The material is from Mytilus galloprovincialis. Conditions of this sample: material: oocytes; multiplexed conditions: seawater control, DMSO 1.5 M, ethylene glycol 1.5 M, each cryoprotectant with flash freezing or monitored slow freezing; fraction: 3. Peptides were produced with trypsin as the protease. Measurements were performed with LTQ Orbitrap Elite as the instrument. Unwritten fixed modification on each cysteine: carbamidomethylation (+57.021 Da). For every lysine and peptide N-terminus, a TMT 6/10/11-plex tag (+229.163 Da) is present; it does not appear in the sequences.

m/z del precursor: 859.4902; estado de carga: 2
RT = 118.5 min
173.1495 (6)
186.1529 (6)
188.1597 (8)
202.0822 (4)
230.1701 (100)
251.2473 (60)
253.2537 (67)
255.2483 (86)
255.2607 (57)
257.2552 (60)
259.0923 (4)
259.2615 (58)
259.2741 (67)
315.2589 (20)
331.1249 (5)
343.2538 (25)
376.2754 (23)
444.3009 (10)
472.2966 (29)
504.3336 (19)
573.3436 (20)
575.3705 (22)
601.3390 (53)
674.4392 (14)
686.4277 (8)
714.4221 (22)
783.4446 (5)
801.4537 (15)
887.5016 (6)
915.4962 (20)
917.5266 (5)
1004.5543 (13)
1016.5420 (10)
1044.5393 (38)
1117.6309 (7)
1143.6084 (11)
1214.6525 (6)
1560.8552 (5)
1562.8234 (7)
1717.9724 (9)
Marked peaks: 230.1701 [tag ion] | 315.2589 [a1] | 331.1249 [int SNE] | 343.2538 [b1] | 376.2754 [y1] | 444.3009 [a2] | 472.2966 [b2] | 504.3336 [y2] | 573.3436 [a3] | 575.3705 [y3] | 601.3390 [b3] | 674.4392 [y4] | 686.4277 [a4] | 714.4221 [b4] | 783.4446 [b5-H2O] | 801.4537 [b5] | 887.5016 [a6] | 915.4962 [b6] | 917.5266 [y6] | 1004.5543 [y7] | 1016.5420 [a7] | 1044.5393 [b7] | 1117.6309 [y8] | 1143.6084 [b8] | 1214.6525 [b9] | 1717.9724 [precursor]
Proposed peptides:
- LEEISNEVAQK | firm
Mods: only the fixed ones
Molecular formula: C69[13C]8H130N16[15N]2O25
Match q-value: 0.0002
From protein: Vitellogenin (MGAL_10B083961, A0A8B6F3S5)
Protein positions: 1678-1688
Measured neutral mass: 1716.966 Da
Order taken from the database: none